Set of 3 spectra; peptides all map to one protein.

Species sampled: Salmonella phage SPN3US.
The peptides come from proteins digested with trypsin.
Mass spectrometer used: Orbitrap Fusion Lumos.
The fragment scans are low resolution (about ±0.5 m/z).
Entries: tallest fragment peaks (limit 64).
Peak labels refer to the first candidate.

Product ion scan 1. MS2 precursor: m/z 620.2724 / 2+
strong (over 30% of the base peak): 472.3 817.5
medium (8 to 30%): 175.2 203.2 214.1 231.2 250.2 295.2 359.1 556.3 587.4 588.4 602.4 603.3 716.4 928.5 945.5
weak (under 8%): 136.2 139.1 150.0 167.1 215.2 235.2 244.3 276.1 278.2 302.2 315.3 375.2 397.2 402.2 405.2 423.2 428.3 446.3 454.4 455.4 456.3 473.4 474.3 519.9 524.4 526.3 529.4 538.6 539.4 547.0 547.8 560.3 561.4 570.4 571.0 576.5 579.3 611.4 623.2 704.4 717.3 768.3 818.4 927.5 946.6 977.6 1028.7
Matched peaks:
472.3 → y4
817.5 → y7
295.2 → b2
945.5 → y8
716.4 → y6
587.4 → y5
359.1 → y6 2+
175.2 → y1
928.5 → y8-NH3
423.2 → b3
927.5 → y8-H2O
524.4 → b4
768.3 → b6
818.4 → y7 M+1
946.6 → y8 M+1
455.4 → y4-NH3
375.2 → y3
570.4 → y5-NH3
454.4 → y4-H2O
405.2 → b3-H2O
717.3 → y6 M+1
Possible sequences: {"M[Oxidation]M[Oxidation]QTEDPTVR": 0.99}

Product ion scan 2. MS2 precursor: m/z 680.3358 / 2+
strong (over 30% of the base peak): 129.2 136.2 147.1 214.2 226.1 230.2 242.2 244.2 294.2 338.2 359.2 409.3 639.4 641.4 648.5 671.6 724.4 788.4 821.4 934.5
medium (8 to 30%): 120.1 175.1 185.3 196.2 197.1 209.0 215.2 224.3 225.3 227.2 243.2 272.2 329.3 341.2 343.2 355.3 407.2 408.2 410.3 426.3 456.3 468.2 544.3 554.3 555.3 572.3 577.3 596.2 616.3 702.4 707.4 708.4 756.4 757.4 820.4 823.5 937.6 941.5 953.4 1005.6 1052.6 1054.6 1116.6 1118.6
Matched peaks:
129.2 → y1-H2O
294.2 → y2
788.4 → y6
226.1 → b2-H2O
671.6 → prec-H2O 2+
359.2 → b3
244.2 → b2
641.4 → y5
147.1 → y1
341.2 → b3-H2O
1116.6 → y9
120.1 → immonium F
544.3 → a5
456.3 → b4-NH3
572.3 → b5
407.2 → y3
554.3 → y4
702.4 → b6-NH3
953.4 → b8
Possible sequences: {"DKDNVFSFIM[Oxidation]K": 0.99}

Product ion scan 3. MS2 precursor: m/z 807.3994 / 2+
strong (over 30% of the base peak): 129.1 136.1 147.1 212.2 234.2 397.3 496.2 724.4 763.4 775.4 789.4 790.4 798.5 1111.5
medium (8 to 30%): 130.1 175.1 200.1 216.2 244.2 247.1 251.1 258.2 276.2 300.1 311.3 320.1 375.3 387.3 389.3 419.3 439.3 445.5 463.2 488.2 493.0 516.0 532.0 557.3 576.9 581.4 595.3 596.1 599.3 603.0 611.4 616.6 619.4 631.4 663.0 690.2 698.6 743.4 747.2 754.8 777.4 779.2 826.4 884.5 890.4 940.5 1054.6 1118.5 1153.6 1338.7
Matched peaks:
775.4 → b7
234.2 → y2
397.3 → y3
129.1 → y1-H2O
496.2 → y4
147.1 → y1
798.5 → prec-H2O 2+
136.1 → immonium Y
724.4 → y6
1111.5 → y10
276.2 → b2
1054.6 → y9
743.4 → y13 2+
375.3 → b3
611.4 → y5
1118.5 → b10
216.2 → y2-H2O
890.4 → b8
258.2 → b2-H2O
1338.7 → y12
940.5 → y8
Possible sequences: {"KM[Oxidation]VQGNTDLDVYSK": 0.99}

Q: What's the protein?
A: Putative virion structural protein 1 (SPN3US_0045, G5DED8).

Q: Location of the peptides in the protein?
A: KMVQGNTDLDVYSK (104-117), MMQTEDPTVR (198-207), DKDNVFSFIMK (400-410).

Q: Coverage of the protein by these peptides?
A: 35 of 450 residues; coverage 8%.